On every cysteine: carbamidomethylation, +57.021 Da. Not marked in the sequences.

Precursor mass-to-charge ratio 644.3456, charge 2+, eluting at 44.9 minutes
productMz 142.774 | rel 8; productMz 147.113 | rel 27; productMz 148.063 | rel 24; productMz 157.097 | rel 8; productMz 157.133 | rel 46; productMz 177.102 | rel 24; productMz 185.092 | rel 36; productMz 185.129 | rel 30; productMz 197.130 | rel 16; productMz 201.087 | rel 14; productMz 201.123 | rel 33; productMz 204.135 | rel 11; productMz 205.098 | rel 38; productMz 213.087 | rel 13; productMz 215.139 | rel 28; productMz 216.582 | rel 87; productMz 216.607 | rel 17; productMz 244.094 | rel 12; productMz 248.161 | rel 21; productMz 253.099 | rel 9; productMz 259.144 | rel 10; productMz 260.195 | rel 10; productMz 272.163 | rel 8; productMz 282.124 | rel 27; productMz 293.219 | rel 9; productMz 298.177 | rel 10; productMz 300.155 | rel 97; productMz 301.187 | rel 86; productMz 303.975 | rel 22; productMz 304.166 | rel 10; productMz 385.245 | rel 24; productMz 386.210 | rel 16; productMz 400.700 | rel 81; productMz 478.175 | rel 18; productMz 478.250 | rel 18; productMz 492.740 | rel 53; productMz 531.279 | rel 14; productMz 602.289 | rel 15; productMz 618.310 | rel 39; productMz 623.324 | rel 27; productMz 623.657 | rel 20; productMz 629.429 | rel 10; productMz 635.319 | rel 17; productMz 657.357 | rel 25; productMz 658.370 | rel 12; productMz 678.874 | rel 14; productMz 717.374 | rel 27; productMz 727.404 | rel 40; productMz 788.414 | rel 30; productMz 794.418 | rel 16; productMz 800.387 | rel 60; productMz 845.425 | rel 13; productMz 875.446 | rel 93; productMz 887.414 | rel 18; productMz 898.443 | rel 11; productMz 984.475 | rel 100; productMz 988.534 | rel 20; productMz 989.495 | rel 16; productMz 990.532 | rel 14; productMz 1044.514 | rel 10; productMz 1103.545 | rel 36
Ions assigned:
147.11  y1
204.14  y2
301.19  y3
531.28  y5
618.31  y6
717.37  y7
788.41  y8
875.45  y9
988.53  y10
1103.55  y11
185.13  b2
300.16  b3
157.13  a2
272.16  a3
Best hit: LADISAVSTEPGK - very high
Formula: C55H94N14O21
Mass error: +3.8 ppm
Intensity explained: 33%
Source protein: Pleckstrin homology domain-containing family M member 2 (PLEKHM2, F1MRW6)
Protein positions: 932-944
Species: Bos taurus
Neutral mass: 1286.677 Da

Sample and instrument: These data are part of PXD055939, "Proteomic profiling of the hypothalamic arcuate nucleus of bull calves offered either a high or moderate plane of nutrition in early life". The material is from Bos taurus. The sample: material: hypothalamic arcuate nucleus. Protein digestion was performed with trypsin. The instrument in this experiment was Q Exactive HF; ions were fragmented by HCD.